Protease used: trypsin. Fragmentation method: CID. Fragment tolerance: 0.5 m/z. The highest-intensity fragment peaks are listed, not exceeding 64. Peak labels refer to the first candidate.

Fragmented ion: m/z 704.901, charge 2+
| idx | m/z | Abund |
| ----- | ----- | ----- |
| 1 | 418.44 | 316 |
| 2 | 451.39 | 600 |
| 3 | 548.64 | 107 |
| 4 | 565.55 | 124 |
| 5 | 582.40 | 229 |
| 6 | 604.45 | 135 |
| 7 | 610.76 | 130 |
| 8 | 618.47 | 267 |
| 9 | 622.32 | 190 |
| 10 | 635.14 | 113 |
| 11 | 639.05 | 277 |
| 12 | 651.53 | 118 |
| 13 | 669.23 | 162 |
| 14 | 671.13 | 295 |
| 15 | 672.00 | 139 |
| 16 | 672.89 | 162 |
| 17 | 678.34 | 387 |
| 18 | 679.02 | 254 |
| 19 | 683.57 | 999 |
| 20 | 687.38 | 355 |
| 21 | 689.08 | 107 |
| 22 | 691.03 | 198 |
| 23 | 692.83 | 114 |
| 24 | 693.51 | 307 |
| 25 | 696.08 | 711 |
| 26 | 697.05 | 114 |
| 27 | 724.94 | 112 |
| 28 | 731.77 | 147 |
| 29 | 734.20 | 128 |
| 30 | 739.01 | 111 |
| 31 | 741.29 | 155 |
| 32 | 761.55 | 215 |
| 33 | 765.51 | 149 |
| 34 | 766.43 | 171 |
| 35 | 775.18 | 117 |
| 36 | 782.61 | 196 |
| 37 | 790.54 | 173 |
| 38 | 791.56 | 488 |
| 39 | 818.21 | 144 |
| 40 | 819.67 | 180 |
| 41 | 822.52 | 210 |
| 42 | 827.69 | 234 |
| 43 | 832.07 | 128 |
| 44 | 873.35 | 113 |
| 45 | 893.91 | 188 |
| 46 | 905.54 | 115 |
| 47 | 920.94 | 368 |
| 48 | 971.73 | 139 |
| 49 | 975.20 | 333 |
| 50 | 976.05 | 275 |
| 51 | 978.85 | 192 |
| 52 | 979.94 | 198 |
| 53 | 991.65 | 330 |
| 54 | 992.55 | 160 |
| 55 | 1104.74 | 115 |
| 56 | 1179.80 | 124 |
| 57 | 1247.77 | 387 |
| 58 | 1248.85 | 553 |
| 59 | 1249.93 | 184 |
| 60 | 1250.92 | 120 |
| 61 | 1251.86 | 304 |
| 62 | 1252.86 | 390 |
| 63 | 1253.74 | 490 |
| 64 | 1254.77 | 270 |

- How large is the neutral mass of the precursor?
  1407.787 Da, which is the difference m/z − 1.00728 multiplied by 2.

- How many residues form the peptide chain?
  A total of 11 residues.

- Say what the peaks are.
  y(8) 791.56; y(10) +AE 991.65; b(1) +[TMTpro]-L 418.44; b(3) +AE 618.47; b(4) +F 765.51; b(5) +G 822.52; precursor-H2O 2+ 696.08; y(10) M+1 992.55

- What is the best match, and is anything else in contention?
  {"[TMTpro]-LAEFGAAGVNR": "99%"}

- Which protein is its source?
  Radical S-adenosyl methionine domain-containing protein 1, mitochondrial (RSAD1, Q9HA92), residues 142 to 152.

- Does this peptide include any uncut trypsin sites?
  Count: 0.